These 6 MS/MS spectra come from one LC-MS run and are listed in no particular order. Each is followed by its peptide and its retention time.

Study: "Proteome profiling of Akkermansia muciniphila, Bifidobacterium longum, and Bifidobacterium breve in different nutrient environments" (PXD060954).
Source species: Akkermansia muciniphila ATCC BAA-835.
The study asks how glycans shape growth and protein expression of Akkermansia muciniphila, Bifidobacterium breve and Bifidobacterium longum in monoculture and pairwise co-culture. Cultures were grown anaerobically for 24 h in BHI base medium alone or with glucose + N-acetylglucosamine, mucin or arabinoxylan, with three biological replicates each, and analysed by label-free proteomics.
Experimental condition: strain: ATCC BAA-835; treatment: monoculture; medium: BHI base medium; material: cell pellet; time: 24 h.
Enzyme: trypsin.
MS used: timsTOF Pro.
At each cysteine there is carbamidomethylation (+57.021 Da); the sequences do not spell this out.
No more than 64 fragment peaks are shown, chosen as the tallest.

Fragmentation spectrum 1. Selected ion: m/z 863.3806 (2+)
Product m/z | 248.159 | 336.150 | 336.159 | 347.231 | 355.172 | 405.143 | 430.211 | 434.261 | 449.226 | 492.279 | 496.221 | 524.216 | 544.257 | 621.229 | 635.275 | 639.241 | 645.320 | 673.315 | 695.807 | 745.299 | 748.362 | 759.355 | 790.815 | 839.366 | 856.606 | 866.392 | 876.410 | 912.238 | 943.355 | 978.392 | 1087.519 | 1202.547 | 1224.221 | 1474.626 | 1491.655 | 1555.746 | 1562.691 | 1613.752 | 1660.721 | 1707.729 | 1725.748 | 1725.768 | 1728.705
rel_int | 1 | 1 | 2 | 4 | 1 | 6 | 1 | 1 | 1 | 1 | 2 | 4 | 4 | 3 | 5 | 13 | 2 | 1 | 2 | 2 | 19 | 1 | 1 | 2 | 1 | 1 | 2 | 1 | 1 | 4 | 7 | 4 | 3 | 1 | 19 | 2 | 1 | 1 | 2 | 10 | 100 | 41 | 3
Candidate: YATGMDPNQPCGSVTK
Posterior probability: 99%
Assignments: y2 (248.159), b3 (336.159), y3 (347.231), internal-TGMD (405.143), y4 (434.261), a5 (496.221), b5 (524.216), y10^2 (544.257), b6-18 (621.229), b6 (639.241), y13^2 (695.807), y7 (748.362), y8 (876.410), b9 (978.392), y10 (1087.519), y11 (1202.547), y14-17 (1474.626), y14 (1491.655), y15 (1562.691), prec (1725.748)
tR = 10.6 min

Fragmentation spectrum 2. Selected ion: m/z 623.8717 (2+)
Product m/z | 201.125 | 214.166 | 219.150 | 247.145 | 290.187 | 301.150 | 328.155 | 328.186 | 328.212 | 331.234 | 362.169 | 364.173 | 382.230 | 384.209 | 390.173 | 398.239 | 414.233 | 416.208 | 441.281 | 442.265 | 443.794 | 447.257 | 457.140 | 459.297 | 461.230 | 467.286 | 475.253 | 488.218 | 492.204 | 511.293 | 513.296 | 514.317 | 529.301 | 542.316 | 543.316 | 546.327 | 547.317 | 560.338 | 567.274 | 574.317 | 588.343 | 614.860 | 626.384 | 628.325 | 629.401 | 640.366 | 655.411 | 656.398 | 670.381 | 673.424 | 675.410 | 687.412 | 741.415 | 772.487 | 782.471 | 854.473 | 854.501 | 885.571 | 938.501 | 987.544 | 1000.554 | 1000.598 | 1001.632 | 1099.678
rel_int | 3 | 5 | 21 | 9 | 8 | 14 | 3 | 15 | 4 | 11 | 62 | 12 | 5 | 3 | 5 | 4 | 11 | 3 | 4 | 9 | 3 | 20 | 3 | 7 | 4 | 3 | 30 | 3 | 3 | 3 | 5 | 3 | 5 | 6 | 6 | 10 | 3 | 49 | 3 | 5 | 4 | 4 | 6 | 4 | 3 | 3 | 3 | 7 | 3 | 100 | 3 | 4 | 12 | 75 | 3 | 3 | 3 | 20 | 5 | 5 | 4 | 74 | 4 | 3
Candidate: FVDLVITQAIK
Posterior probability: 99%
Assignments: a2 (219.150), b2 (247.145), internal-TQA (301.150), internal-VDL (328.186), y6-18^2 (328.212), y3 (331.234), b3 (362.169), internal-ITQA (414.233), y4-18 (441.281), y4-17 (442.265), a4 (447.257), y4 (459.297), b4 (475.253), y5-17 (543.316), a5 (546.327), y5 (560.338), b5 (574.317), prec-18^2 (614.860), y6-18 (655.411), y6-17 (656.398), y6 (673.424), b6 (687.412), y7 (772.487), y8 (885.571), b9 (987.544), y9 (1000.598), y10 (1099.678)
tR = 21.7 min

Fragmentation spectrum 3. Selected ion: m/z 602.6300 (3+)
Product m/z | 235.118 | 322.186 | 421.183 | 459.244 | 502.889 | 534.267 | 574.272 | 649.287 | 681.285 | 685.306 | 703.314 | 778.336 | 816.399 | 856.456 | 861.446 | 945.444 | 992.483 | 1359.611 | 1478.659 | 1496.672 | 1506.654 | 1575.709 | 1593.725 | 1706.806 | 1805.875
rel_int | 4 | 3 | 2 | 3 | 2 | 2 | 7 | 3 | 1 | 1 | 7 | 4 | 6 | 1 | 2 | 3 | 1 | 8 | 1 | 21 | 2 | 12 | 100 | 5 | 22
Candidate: VLPHADLDELEDHFR
Posterior probability: 99%
Assignments: internal-PH (235.118), y2 (322.186), internal-PHAD (421.183), y3 (459.244), internal-PHADL (534.267), y4 (574.272), y5-18 (685.306), y5 (703.314), y6 (816.399), b8 (861.446), y7 (945.444), y11 (1359.611), y12-18 (1478.659), y12 (1496.672), y13-18 (1575.709), y13 (1593.725), y14 (1706.806), prec (1805.875)
tR = 17.8 min

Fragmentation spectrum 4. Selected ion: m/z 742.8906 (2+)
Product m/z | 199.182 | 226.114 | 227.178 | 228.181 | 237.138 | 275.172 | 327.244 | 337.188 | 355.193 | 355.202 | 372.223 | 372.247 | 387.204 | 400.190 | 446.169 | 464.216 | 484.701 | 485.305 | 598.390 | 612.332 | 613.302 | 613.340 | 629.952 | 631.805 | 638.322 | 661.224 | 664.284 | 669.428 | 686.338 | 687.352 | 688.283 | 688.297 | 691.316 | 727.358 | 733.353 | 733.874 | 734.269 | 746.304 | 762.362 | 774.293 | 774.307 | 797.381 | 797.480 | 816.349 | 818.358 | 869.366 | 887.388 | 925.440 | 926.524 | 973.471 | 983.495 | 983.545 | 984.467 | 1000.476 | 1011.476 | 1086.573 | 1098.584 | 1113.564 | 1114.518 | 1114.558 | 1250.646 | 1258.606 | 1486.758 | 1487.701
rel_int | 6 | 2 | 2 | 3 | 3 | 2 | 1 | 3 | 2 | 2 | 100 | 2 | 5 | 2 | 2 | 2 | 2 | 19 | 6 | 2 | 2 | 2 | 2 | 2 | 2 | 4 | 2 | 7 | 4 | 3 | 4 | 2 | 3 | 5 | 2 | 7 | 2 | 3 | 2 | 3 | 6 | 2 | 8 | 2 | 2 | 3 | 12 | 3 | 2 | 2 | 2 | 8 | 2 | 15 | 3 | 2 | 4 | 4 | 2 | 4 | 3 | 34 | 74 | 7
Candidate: LICDGEQALIPQK
Posterior probability: 99%
Assignments: a2 (199.182), b2 (227.178), y2 (275.172), y3-17 (355.202), y3 (372.223), b3 (387.204), internal-ICDG (446.169), y4 (485.305), y5 (598.390), y6 (669.428), y12^2 (686.338), b6 (688.297), prec-18^2 (733.874), y7 (797.480), b7 (816.349), b8-18 (869.366), b8 (887.388), y8 (926.524), y9 (983.545), b9 (1000.476), y10 (1098.584), b10 (1113.564), b10+i (1114.558), y11 (1258.606)
tR = 15.5 min

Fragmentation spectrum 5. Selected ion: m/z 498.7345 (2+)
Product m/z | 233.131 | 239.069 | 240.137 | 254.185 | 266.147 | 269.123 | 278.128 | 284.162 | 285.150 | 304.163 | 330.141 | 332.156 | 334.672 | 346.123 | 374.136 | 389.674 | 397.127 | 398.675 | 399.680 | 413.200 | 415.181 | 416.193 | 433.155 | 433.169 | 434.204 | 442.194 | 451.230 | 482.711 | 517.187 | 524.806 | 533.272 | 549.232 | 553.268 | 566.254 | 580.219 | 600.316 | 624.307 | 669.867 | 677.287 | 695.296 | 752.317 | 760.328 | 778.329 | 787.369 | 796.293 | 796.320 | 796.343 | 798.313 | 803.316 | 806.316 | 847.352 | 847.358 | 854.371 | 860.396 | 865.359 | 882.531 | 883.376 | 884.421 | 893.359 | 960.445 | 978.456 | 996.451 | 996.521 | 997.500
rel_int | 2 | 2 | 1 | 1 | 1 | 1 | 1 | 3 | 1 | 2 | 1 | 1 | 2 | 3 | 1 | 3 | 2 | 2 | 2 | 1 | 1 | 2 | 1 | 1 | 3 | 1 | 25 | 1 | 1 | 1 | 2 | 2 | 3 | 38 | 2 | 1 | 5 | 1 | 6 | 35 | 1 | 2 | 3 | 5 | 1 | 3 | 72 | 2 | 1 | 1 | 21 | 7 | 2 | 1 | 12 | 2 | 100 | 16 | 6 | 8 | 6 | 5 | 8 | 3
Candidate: ISTEDFER
Posterior probability: 99%
Assignments: b3-18 (284.162), y2 (304.163), internal-TED (346.123), y6-18^2 (389.674), y6^2 (398.675), b4-18 (413.200), internal-STED (433.155), y3-17 (434.204), y7^2 (442.194), y3 (451.230), y4-17 (549.232), y4 (566.254), y5-18 (677.287), y5 (695.296), y6-18 (778.329), y6 (796.343), y7-18 (865.359), y7 (883.376)
tR = 11.6 min

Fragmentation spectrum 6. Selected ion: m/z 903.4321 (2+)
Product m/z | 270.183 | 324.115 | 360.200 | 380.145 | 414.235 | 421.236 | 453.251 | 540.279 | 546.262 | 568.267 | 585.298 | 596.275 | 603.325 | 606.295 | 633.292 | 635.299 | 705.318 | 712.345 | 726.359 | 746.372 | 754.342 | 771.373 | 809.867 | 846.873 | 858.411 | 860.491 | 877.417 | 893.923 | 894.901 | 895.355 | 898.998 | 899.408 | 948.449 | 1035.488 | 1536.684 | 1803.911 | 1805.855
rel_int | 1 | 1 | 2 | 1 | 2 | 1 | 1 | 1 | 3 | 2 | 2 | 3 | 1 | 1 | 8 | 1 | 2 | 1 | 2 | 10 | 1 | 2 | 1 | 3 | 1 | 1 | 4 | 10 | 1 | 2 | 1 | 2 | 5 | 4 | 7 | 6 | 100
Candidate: LGVSGGNWSAMLSDANAR
Posterior probability: 99%
Assignments: b3 (270.183), y3 (360.200), b5 (414.235), b6-18 (453.251), y5 (546.262), b7-17 (568.267), b7 (585.298), y6 (633.292), y7 (746.372), b8-17 (754.342), b8 (771.373), y16-17^2 (809.867), b9 (858.411), y8 (877.417), y9 (948.449), y10 (1035.488), y15 (1536.684), prec (1805.855)
tR = 20.0 min